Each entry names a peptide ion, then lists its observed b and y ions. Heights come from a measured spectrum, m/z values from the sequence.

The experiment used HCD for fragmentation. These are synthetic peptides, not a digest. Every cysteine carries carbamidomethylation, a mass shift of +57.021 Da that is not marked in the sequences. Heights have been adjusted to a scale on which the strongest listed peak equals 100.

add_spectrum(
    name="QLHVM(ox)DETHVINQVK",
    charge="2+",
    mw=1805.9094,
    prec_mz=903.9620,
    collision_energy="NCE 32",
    peak_list=[(242.150, 84, "b2"), (246.181, 12, "y2"), (374.240, 11, "y3"), (379.209, 68, "b3"), (478.277, 11, "b4"), (488.283, 52, "y4"), (601.367, 38, "y5"), (603.782, 8, "b10 2+"), (717.346, 11, "b12 2+"), (781.375, 28, "b13 2+"), (783.391, 100, "y13 2+"), (837.494, 31, "y7"), (1067.584, 11, "y9"), (1182.611, 27, "y10"), (1329.647, 12, "y11"), (1428.715, 14, "y12")]
)

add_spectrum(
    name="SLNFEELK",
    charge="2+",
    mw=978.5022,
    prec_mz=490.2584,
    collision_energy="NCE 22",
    peak_list=[(147.113, 4, "y1"), (201.123, 40, "b2"), (260.197, 4, "y2"), (315.166, 5, "b3"), (333.179, 1, "y5 2+"), (389.239, 2, "y3"), (390.200, 6, "y6 2+"), (446.742, 5, "y7 2+"), (462.235, 1, "b4"), (518.282, 8, "y4"), (591.277, 1, "b5"), (665.350, 18, "y5"), (720.320, 1, "b6"), (779.393, 100, "y6"), (833.404, 1, "b7"), (892.477, 1, "y7")]
)

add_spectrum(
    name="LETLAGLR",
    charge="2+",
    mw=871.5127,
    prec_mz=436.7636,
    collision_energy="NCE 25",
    peak_list=[(175.119, 2, "y1"), (243.134, 42, "b2"), (265.176, 2, "y5 2+"), (315.700, 3, "y6 2+"), (344.182, 10, "b3"), (345.224, 13, "y3"), (416.262, 31, "y4"), (457.266, 1, "b4"), (529.346, 18, "y5"), (630.393, 100, "y6"), (759.436, 20, "y7")]
)

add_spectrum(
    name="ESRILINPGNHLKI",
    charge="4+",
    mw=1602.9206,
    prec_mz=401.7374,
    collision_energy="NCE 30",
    peak_list=[(132.102, 29, "y1"), (260.157, 11, "y7 3+"), (260.197, 17, "y2"), (373.183, 23, "b3"), (389.732, 100, "y7 2+"), (446.754, 15, "y8 2+"), (486.267, 22, "b4"), (599.351, 40, "b5"), (681.404, 10, "y6"), (694.430, 22, "y12 2+"), (712.435, 11, "b6"), (778.457, 23, "y7")]
)

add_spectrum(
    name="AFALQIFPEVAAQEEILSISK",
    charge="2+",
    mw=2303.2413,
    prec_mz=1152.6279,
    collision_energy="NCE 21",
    peak_list=[(219.113, 4, "b2"), (234.145, 9, "y2"), (290.150, 19, "b3"), (347.229, 5, "y3"), (403.234, 18, "b4"), (434.261, 13, "y4"), (531.293, 32, "b5"), (547.345, 6, "y5"), (644.377, 75, "b6"), (660.429, 4, "y6"), (791.445, 68, "b7"), (830.943, 5, "y15 2+"), (888.498, 3, "b8"), (918.514, 4, "y8"), (951.515, 10, "y17 2+"), (1017.540, 7, "b9"), (1046.573, 6, "y9"), (1116.609, 10, "b10"), (1117.610, 21, "y10"), (1187.646, 7, "b11"), (1188.647, 25, "y11"), (1287.715, 6, "y12"), (1513.811, 100, "y14"), (1515.784, 19, "b14"), (1660.879, 53, "y15"), (1773.963, 12, "y16")]
)

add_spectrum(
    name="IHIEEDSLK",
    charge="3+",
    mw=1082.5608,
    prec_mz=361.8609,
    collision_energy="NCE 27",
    peak_list=[(147.113, 47, "y1"), (174.118, 3, "y3 2+"), (231.632, 2, "y4 2+"), (247.142, 3, "b4 2+"), (251.150, 100, "b2"), (260.197, 21, "y2"), (311.663, 2, "b5 2+"), (347.229, 41, "y3"), (364.234, 54, "b3"), (369.177, 1, "b6 2+"), (462.256, 36, "y4"), (485.746, 4, "y8 2+"), (493.277, 29, "b4"), (591.298, 10, "y5"), (622.320, 8, "b5"), (720.341, 3, "y6"), (737.346, 2, "b6"), (824.378, 1, "b7"), (833.425, 1, "y7")]
)

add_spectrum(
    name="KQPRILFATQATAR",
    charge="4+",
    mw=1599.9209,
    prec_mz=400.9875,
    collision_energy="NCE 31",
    peak_list=[(174.106, 4, "y3 2+"), (175.119, 100, "y1"), (246.156, 31, "y2"), (257.161, 6, "b2"), (312.203, 2, "b5 2+"), (347.204, 67, "y3"), (368.745, 18, "b6 2+"), (395.236, 22, "b10 3+"), (418.241, 89, "y4"), (442.279, 36, "b7 2+"), (477.798, 32, "b8 2+"), (510.315, 5, "b4"), (546.299, 24, "y5"), (592.351, 5, "b10 2+"), (736.483, 6, "b6"), (883.551, 4, "b7"), (954.588, 4, "b8")]
)

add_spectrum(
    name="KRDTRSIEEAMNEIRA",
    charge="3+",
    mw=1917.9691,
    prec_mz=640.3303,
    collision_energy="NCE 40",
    peak_list=[(246.156, 28, "y2"), (285.203, 19, "b2"), (329.193, 21, "b5 2+"), (359.240, 100, "y3"), (400.230, 80, "b3"), (488.283, 21, "y4"), (493.773, 33, "b8 2+"), (558.294, 57, "b9 2+"), (593.812, 50, "b10 2+"), (602.326, 49, "y5"), (659.333, 36, "b11 2+"), (716.354, 68, "b12 2+"), (733.366, 59, "y6"), (760.380, 51, "y13 2+"), (780.875, 87, "b13 2+"), (804.403, 54, "y7"), (915.468, 18, "b15 2+"), (933.446, 36, "y8"), (1062.488, 18, "y9")]
)

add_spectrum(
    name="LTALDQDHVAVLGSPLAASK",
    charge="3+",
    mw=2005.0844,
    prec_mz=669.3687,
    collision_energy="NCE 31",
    peak_list=[(147.113, 10, "y1"), (215.139, 22, "b2"), (234.145, 14, "y2"), (286.176, 3, "b3"), (293.682, 5, "y6 2+"), (305.182, 11, "y3"), (337.198, 3, "y7 2+"), (376.219, 14, "y4"), (422.250, 5, "y9 2+"), (489.303, 2, "y5"), (532.772, 7, "b10 2+"), (582.306, 3, "b11 2+"), (586.356, 33, "y6"), (625.367, 5, "y13 2+"), (673.388, 20, "y7"), (682.880, 9, "y14 2+"), (730.409, 100, "y8"), (843.493, 47, "y9"), (894.432, 4, "b8"), (930.497, 4, "b19 2+"), (942.562, 20, "y10"), (993.500, 5, "b9"), (1013.599, 41, "y11"), (1064.537, 20, "b10"), (1112.667, 11, "y12"), (1163.605, 22, "b11")]
)

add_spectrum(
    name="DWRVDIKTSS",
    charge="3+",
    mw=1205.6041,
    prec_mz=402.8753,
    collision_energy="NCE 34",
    peak_list=[(106.050, 70, "y1"), (193.082, 38, "y2"), (229.611, 12, "b3 2+"), (268.158, 3, "y5 2+"), (279.145, 2, "b4 2+"), (294.130, 14, "y3"), (302.114, 12, "b2"), (336.659, 5, "b5 2+"), (422.225, 68, "y4"), (453.256, 100, "y8 2+"), (458.215, 39, "b3"), (507.772, 4, "b8 2+"), (535.309, 31, "y5"), (546.296, 23, "y9 2+"), (551.288, 6, "b9 2+"), (557.283, 40, "b4"), (650.336, 18, "y6"), (672.310, 31, "b5"), (749.404, 6, "y7"), (785.394, 6, "b6"), (913.489, 3, "b7")]
)

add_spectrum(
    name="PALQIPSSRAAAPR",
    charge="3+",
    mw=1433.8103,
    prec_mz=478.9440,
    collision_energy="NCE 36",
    peak_list=[(169.097, 59, "b2"), (175.119, 13, "y1"), (272.172, 6, "y2"), (282.181, 13, "b3"), (343.209, 3, "y3"), (364.712, 2, "y7 2+"), (408.228, 3, "y8 2+"), (410.240, 12, "b4"), (414.246, 4, "y4"), (456.754, 78, "y9 2+"), (485.283, 9, "y5"), (513.296, 44, "y10 2+"), (523.324, 1, "b5"), (577.325, 60, "y11 2+"), (633.867, 89, "y12 2+"), (669.386, 100, "y13 2+"), (728.416, 1, "y7"), (815.448, 1, "y8"), (912.501, 14, "y9"), (1025.585, 2, "y10"), (1092.616, 1, "b11"), (1163.653, 1, "b12")]
)

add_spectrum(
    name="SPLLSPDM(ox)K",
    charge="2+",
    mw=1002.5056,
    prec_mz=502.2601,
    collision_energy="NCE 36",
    peak_list=[(147.113, 23, "y1"), (185.092, 100, "b2"), (294.148, 75, "y2"), (298.176, 68, "b3"), (409.175, 12, "y3"), (411.260, 14, "b4"), (458.744, 10, "y8 2+"), (506.228, 69, "y4"), (593.260, 59, "y5"), (706.344, 39, "y6"), (819.428, 21, "y7")]
)

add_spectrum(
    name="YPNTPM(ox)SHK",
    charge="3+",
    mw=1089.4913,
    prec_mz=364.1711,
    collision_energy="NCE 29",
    peak_list=[(147.113, 30, "y1"), (261.123, 9, "b2"), (284.172, 33, "y2"), (308.150, 26, "y5 2+"), (358.673, 8, "y6 2+"), (371.204, 43, "y3"), (375.166, 7, "b3"), (415.695, 7, "y7 2+"), (464.221, 31, "y8 2+"), (476.214, 9, "b4"), (518.239, 19, "y4"), (615.292, 100, "y5"), (716.340, 37, "y6"), (830.383, 45, "y7")]
)

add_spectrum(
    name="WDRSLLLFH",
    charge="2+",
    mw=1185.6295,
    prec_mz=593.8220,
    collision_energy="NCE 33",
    peak_list=[(156.077, 100, "y1"), (303.145, 21, "y2"), (416.229, 6, "y3"), (443.269, 5, "y7 2+"), (658.331, 4, "b5"), (771.415, 20, "b6"), (884.499, 34, "b7"), (1031.567, 32, "b8")]
)